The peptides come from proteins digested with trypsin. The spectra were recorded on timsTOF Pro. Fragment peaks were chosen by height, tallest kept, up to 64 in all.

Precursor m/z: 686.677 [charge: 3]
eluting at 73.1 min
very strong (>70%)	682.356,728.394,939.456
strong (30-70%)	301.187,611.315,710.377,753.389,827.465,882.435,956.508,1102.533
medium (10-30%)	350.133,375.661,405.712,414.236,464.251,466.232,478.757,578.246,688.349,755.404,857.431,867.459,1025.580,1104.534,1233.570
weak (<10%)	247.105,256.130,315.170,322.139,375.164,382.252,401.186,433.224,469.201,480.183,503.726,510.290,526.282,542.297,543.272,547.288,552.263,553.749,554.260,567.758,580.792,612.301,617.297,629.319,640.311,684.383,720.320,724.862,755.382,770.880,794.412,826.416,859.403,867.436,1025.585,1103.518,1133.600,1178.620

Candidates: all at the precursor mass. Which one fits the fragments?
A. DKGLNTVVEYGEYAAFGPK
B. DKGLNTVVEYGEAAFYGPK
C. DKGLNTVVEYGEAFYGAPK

Answer: B (DKGLNTVVEYGEAAFYGPK).

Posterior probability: 0.99
Labelled peaks: y3 (301.187); y4 (464.251); y5 (611.315); y6 (682.356); y7 (753.389); y8 (882.435); y9 (939.456); y10 (1102.533); b4 (414.236); b6 (629.319); b6 2+ (315.170); b7 (728.394); b8 (827.465); b9 (956.508); b9 2+ (478.757); b5-NH3 2+ (256.130); b6-NH3 (612.301); b7-H2O (710.377); int(EYG) (350.133)